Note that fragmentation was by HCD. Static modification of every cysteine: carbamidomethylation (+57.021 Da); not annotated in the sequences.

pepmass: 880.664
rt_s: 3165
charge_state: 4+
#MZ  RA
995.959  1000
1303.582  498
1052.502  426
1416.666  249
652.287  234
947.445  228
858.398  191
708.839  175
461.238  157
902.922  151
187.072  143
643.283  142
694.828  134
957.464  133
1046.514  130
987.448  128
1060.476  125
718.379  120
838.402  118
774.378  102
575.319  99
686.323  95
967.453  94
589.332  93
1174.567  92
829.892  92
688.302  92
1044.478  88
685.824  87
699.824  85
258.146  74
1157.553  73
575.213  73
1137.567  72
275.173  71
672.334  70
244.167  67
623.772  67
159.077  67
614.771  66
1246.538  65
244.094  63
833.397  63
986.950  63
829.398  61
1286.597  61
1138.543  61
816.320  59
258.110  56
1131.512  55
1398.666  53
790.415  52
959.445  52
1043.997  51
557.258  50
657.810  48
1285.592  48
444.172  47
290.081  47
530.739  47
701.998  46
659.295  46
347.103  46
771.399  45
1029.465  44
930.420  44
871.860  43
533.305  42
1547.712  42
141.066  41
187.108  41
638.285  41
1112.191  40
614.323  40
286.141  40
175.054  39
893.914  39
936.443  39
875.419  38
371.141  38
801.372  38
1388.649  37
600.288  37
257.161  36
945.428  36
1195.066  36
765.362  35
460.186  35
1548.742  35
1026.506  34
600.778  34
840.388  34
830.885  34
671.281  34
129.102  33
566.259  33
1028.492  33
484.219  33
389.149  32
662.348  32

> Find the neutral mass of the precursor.
The expression (m/z − 1.00728) × 4 evaluates to 3518.627 Da.

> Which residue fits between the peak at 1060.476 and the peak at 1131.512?
The spacing of 71.036 matches alanine (A), whose residue mass is 71.037.

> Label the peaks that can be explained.
y1-H2O (129.102), a2 (159.077), b2 (187.072), internal ADG (244.094), y2-H2O (257.161), internal EQ (258.110), y2-NH3 (258.146), y2 (275.173), internal DGL (286.141), internal CAD (347.103), internal EQM-H2O (371.141), internal EQM (389.149), internal GEEQ (444.172), y4 (461.238), b9²⁺ (530.739), b10-H2O²⁺ (557.258), b10²⁺ (566.259), y5 (589.332), b11-H2O²⁺ (614.771), b11²⁺ (623.772), b12-H2O²⁺ (643.283), b12²⁺ (652.287), b13-H2O²⁺ (699.824), y18³⁺ (701.998), b13²⁺ (708.839), y6 (718.379), b14²⁺ (765.362), y13²⁺ (774.378), b7 (801.372), y14-H2O²⁺ (829.398), y14-NH3²⁺ (829.892), y7 (833.397), y14²⁺ (838.402), b16²⁺ (858.398), y15-H2O²⁺ (893.914), y15²⁺ (902.922), y8-NH3 (930.420), y25³⁺ (945.428), y8 (947.445), y16²⁺ (967.453), b18²⁺ (986.950), y17-NH3²⁺ (987.448), y17²⁺ (995.959), y9-H2O (1028.492), y18-NH3²⁺ (1043.997), y9 (1046.514), y18²⁺ (1052.502), b9 (1060.476), b10 (1131.512), y20²⁺ (1137.567), y10-NH3 (1157.553), y10 (1174.567), y21²⁺ (1195.066), b11 (1246.538), y11-H2O (1285.592), y11-NH3 (1286.597), b12 (1303.582), a13 (1388.649), y12-H2O (1398.666), b13 (1416.666), y13 (1547.712)

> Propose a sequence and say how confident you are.
1) EGTLREDVCADGLLGEEQMIEQVNDEKGEQK: 98%

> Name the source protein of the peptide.
Rho guanine nucleotide exchange factor 35 (ARHGEF35, A5YM69), residues 243 to 273 (not unique: other genes encoding it, 1).

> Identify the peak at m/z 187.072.
For m/z 187.072, the assignment is b2: the first 2 residues (EG), charge 1+.

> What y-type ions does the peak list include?
y2, y4, y5, y6, y7, y8, y9, y10, y13, y14, y15, y16, y17, y18, y20, y21 and y25.